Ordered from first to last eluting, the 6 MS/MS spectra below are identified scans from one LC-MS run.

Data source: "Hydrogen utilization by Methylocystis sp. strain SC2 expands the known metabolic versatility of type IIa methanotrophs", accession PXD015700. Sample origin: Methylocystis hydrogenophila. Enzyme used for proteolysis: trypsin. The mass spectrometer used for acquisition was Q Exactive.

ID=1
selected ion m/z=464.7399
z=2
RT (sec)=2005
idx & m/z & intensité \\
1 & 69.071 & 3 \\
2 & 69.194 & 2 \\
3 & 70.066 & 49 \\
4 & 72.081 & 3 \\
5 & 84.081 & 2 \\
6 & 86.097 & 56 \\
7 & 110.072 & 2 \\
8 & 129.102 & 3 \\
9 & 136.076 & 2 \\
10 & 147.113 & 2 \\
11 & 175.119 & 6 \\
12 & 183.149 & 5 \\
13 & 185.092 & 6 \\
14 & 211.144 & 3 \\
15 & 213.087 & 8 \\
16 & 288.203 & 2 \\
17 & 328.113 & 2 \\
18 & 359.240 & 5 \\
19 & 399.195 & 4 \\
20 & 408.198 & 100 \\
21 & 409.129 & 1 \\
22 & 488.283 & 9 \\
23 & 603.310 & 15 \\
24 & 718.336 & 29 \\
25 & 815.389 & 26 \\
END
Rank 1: IPDDEALR (prob. 99%)
Precursor error: -1.0 ppm
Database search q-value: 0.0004
Order not shown by the fragments: none
Labelled peaks:
immonium P	70.066
immonium L/I	86.097
y1	175.119
a2	183.149
int. PD-CO	185.092
b2	211.144
int. PD	213.087
y2	288.203
int. PDD	328.113
y3	359.240
y7-H2O++	399.195
y7++	408.198
y4	488.283
y5	603.310
y6	718.336
y7	815.389

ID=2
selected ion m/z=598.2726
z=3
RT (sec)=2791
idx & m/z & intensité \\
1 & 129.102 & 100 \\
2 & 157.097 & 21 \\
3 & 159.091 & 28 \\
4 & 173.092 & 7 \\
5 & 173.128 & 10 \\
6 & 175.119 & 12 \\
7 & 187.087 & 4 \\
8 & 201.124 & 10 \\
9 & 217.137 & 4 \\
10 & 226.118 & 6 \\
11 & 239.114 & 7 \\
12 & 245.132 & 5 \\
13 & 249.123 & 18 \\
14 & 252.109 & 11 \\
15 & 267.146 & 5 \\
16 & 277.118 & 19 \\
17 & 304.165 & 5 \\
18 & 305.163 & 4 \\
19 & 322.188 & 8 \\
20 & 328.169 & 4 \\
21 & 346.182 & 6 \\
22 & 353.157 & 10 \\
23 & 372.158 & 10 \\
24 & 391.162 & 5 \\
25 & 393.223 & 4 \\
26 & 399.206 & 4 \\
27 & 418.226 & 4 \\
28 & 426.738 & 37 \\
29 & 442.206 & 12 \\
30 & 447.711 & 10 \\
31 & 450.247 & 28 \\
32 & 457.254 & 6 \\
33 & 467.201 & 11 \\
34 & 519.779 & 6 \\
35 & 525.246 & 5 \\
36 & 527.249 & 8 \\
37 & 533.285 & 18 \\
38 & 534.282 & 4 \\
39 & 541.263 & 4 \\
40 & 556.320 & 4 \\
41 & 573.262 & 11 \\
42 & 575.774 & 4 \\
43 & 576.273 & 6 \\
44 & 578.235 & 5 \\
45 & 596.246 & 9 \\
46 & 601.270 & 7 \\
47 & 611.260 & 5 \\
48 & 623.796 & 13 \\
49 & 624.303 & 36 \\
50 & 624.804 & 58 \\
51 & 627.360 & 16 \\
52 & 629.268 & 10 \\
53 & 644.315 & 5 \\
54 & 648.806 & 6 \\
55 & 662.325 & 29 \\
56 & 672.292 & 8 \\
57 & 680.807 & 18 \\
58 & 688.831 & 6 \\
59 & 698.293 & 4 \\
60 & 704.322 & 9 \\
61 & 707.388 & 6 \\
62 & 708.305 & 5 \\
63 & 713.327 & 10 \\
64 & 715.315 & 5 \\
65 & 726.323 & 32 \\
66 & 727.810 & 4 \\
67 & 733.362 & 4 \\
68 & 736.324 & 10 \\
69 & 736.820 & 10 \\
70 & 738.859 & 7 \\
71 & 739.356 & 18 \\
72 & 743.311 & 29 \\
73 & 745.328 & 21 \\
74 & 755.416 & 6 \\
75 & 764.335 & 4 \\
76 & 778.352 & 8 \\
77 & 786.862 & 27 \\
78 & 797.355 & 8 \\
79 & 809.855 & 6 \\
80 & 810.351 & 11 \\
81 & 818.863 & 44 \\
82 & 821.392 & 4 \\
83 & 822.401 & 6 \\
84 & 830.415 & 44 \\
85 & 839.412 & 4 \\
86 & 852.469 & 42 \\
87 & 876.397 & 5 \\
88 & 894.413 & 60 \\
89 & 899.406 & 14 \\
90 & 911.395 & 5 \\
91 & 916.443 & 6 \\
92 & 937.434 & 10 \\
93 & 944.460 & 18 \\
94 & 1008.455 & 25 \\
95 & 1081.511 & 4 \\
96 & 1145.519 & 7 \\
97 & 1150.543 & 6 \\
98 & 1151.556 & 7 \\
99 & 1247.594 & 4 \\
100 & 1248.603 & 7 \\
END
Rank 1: GVFENTHNPAEM(ox)GAFR (prob. 99%)
Precursor error: -2.2 ppm
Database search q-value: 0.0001
Order not shown by the fragments: G1-V2, N5-T6, E11-M12
Labelled peaks:
a2	129.102
b2	157.097
y1	175.119
b3	304.165
y2-NH3	305.163
y2	322.188
int. NTH	353.157
int. FEN	391.162
y3	393.223
y8++	447.711
y4	450.247
int. NTHN	467.201
b10-H2O++	525.246
y5-CH4SO	533.285
y10-CH4SO++	541.263
y10++	573.262
y12-CH4SO++	648.806
y6-CH4SO	662.325
b12++	672.292
y12++	680.807
y6-H2O	708.305
y13-CH4SO++	713.327
y6	726.323
b14-NH3++	727.810
y7-CH4SO	733.362
b14++	736.324
y13-NH3++	736.820
y13++	745.328
y14-CH4SO++	786.862
y7	797.355
b15++	809.855
y14-NH3++	810.351
y14++	818.863
y8-CH4SO	830.415
y8-H2O	876.397
y8	894.413
b8	899.406
y9-CH4SO	944.460
y9	1008.455
y10-CH4SO	1081.511
y10	1145.519

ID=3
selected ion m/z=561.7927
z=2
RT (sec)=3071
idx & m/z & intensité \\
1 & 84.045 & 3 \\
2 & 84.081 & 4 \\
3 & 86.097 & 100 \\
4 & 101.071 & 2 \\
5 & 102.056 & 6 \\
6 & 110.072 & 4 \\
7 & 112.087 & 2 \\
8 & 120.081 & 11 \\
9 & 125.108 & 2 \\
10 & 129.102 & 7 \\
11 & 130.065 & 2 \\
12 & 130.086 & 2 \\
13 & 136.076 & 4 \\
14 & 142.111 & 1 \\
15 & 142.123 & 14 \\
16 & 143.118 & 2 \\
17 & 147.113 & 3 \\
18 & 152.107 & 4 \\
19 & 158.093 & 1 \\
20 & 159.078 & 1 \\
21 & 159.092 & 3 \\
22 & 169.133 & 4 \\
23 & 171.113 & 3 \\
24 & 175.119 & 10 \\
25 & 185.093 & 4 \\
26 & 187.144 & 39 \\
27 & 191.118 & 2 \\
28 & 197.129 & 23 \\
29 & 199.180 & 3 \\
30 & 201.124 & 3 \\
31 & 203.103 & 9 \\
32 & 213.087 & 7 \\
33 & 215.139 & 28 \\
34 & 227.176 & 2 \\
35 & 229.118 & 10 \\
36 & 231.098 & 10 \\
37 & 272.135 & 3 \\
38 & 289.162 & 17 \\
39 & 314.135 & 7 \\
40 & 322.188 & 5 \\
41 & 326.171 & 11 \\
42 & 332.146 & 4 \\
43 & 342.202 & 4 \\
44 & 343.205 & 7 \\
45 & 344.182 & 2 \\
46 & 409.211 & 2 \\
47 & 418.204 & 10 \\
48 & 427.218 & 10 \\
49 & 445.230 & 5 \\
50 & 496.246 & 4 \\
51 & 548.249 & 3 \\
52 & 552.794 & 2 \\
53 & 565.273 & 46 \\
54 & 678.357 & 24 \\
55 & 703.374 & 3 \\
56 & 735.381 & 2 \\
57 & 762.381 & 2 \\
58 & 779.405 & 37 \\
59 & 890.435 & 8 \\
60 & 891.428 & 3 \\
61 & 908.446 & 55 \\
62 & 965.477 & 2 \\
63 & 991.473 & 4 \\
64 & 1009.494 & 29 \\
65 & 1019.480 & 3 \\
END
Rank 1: ITETIFENR (prob. 99%)
Precursor error: -0.7 ppm
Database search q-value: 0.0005
Order not shown by the fragments: none
Labelled peaks:
immonium E-H2O	84.045
immonium L/I	86.097
immonium E	102.056
immonium R-NH3	112.087
immonium F	120.081
y1-NH3	158.093
y1	175.119
a2	187.144
b2-H2O	197.129
int. TE-CO	203.103
int. TE-H2O	213.087
b2	215.139
int. TE	231.098
y2-NH3	272.135
y2	289.162
int. TET-H2O	314.135
b3-H2O	326.171
int. TET	332.146
b3	344.182
y3	418.204
b4-H2O	427.218
b4	445.230
y8-H2O++	496.246
y4-NH3	548.249
prec-H2O++	552.794
y4	565.273
y5	678.357
y6-NH3	762.381
y6	779.405
y7-H2O	890.435
y7-NH3	891.428
y7	908.446
y8	1009.494

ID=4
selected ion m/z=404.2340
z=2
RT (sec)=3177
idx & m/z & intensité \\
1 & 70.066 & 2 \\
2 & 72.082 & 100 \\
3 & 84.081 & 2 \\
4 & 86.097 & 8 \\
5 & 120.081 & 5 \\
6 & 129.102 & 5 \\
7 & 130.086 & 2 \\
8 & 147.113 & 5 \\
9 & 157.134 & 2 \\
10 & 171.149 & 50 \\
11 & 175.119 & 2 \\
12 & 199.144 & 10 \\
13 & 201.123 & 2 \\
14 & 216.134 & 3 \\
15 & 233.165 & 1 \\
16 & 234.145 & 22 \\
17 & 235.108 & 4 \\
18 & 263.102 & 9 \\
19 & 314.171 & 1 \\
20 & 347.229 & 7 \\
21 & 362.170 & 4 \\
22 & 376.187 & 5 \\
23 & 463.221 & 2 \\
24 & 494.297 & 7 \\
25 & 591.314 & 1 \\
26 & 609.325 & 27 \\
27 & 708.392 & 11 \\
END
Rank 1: VVDFLSK (prob. 99%)
Precursor error: -0.4 ppm
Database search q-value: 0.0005
Order not shown by the fragments: none
Labelled peaks:
immonium V	72.082
immonium K-NH3	84.081
immonium L/I	86.097
immonium F	120.081
y1-H2O	129.102
y1-NH3	130.086
y1	147.113
a2	171.149
b2	199.144
int. LS	201.123
y2-H2O	216.134
y2	234.145
int. DF-CO	235.108
int. DF	263.102
b3	314.171
y3	347.229
int. VDF	362.170
int. DFL	376.187
int. DFLS	463.221
y4	494.297
y5-H2O	591.314
y5	609.325
y6	708.392

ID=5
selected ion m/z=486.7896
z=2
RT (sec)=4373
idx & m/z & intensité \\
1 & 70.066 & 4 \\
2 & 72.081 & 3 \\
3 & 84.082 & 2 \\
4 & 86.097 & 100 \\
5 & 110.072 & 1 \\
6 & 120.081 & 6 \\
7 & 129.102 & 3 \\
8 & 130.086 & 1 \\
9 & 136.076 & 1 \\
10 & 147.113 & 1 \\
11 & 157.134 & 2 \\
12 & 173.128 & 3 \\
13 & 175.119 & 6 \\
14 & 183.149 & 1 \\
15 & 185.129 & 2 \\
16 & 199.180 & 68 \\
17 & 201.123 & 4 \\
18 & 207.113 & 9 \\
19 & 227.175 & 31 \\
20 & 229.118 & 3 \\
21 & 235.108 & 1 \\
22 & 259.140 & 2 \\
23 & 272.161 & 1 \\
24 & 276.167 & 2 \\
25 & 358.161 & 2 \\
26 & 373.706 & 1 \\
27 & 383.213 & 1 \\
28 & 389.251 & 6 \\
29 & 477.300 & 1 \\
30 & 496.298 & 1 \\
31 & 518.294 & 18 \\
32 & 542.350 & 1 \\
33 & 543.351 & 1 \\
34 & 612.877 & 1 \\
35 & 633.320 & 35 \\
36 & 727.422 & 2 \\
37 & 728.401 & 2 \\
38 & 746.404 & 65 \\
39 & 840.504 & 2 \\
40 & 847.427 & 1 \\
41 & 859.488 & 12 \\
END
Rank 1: LLIDELTR (prob. 99%)
Precursor error: -0.5 ppm
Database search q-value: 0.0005
Order not shown by the fragments: none
Labelled peaks:
immonium L/I	86.097
y1	175.119
a2	199.180
int. ID-CO	201.123
b2	227.175
int. ID	229.118
y2-NH3	259.140
y2	276.167
int. IDE	358.161
y6++	373.706
y3	389.251
y4	518.294
y5	633.320
y6	746.404
y7	859.488

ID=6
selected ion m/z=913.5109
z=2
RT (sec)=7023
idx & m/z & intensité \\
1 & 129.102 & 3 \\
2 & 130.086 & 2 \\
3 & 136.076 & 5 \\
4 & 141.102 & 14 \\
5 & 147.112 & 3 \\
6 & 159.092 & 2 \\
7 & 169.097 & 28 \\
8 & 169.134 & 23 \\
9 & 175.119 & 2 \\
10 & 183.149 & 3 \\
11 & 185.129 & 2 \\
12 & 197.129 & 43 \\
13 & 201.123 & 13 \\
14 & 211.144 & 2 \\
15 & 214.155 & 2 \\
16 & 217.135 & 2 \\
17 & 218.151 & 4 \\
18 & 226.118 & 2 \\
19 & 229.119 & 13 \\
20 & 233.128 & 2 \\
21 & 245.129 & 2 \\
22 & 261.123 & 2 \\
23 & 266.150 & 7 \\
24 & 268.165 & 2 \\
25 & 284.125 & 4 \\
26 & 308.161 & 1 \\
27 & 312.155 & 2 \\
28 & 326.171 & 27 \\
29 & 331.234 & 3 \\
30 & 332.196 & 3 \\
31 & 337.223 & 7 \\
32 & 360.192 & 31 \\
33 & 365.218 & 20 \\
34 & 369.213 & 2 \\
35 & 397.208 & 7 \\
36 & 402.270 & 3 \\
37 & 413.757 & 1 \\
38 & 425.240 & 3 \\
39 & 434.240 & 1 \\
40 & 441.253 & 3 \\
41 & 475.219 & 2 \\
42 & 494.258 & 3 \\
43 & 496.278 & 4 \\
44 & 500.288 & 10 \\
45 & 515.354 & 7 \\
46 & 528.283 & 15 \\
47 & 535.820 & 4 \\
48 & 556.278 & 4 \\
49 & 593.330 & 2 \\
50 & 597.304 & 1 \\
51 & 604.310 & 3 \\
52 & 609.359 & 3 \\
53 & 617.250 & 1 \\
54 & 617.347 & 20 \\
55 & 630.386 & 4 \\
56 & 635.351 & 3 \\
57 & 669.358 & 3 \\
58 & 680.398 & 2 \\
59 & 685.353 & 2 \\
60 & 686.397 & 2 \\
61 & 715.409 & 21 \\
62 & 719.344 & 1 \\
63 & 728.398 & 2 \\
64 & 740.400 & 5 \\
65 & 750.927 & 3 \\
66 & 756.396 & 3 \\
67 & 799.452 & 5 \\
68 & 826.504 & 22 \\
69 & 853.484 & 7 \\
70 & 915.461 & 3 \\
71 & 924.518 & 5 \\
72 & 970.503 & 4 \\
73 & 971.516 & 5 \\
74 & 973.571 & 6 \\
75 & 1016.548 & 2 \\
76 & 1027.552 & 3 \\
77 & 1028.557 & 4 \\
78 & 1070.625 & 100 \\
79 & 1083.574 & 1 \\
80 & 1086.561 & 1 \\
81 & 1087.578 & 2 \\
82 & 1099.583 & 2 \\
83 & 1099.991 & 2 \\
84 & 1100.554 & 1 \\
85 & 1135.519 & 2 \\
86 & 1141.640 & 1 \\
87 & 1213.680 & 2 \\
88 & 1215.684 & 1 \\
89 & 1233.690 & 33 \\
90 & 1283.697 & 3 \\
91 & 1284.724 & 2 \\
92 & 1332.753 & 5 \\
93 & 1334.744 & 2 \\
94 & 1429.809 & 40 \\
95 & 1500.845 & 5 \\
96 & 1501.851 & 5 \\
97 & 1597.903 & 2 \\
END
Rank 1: DLPAPVYPFPVDLALAK (prob. 99%)
Precursor error: +2.6 ppm
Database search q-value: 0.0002
Order not shown by the fragments: D1-L2, P10-V11
Labelled peaks:
y1-H2O	129.102
y1-NH3	130.086
immonium Y	136.076
int. PA-CO	141.102
y1	147.112
int. PA	169.097
int. PV-CO	169.134
int. LP-CO	183.149
int. LA	185.129
int. PV	197.129
a2	201.123
int. LP	211.144
int. PF-CO	217.135
y2	218.151
b2	229.119
int. YP-CO	233.128
int. PF	245.129
int. YP	261.123
int. PAP	266.150
int. APV	268.165
b3-H2O	308.161
int. PVD	312.155
b3	326.171
y3	331.234
int. PVY	360.192
int. PAPV	365.218
a4	369.213
b4	397.208
y4	402.270
y8++	413.757
int. PVDL	425.240
int. PFPV	441.253
b5	494.258
int. PVDLA	496.278
y5	515.354
int. PAPVY	528.283
y10++	535.820
int. PFPVD	556.278
b6	593.330
int. PVYPF	604.310
int. PVDLAL	609.359
y11++	617.347
y6	630.386
int. PFPVDL	669.358
y13++	715.409
a7	728.398
y14++	750.927
b7	756.396
y15++	799.452
y8	826.504
y9	973.571
y10	1070.625
y11-H2O	1215.684
y11	1233.690
y12	1332.753
y13	1429.809
y14	1500.845
y14 13C	1501.851
y15	1597.903